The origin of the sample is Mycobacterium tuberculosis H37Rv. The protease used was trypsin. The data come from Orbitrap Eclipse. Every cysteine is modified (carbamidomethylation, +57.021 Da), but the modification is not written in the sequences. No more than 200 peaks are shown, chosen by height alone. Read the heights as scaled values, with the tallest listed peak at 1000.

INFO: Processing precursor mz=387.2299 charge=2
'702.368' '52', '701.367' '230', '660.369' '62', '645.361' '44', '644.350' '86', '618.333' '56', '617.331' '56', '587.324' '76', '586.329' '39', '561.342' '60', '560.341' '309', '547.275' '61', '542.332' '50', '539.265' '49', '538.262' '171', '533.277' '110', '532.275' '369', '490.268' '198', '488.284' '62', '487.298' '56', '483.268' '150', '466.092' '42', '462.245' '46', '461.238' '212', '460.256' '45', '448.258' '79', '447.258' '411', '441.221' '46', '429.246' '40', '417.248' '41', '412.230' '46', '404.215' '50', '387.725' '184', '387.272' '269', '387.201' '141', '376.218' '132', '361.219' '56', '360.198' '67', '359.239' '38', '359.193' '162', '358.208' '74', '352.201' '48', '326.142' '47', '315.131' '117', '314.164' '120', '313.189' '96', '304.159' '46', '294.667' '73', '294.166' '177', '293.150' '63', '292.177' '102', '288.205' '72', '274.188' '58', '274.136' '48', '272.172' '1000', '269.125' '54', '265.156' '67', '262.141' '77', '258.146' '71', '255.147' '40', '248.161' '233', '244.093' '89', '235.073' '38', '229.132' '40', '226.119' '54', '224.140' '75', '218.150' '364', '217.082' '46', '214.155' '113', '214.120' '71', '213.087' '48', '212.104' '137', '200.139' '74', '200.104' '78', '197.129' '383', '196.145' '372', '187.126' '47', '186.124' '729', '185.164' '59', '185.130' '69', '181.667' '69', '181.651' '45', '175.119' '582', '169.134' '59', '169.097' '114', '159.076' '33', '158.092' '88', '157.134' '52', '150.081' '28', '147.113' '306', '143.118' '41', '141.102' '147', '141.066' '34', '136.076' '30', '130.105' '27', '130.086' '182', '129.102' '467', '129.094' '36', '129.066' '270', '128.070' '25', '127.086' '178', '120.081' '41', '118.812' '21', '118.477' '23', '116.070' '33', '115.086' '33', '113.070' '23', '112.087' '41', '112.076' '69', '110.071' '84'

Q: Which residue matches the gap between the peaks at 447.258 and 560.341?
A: Gap: 113.083 | Match: leucine or isoleucine (L/I) | Residue mass: 113.084

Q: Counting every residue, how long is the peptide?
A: It has 7 residues.

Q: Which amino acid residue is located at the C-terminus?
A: K (lysine).

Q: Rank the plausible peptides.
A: NVIAQTK
P(correct): 95%

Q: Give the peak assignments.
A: 186.124 is a2, 129.102 is y1-H2O, 447.258 is y4, 560.341 is y5, 147.113 is y1, 248.161 is y2, 130.086 is y1-NH3, 359.193 is y3-NH3, 376.218 is y3, 313.189 is IAQ internal, 448.258 is y4 isotope, 358.208 is y3-H2O, 214.120 is b2, 360.198 is y3-NH3 isotope, 561.342 is y5 isotope, 542.332 is y5-H2O, 187.126 is a2 isotope, 429.246 is y4-H2O, 130.105 is y1-H2O isotope

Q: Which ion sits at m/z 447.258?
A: You are looking at y4 at m/z 447.258, which corresponds to the last 4 residues (AQTK), charge 1+.

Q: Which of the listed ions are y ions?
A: y1, y2, y3, y4 and y5.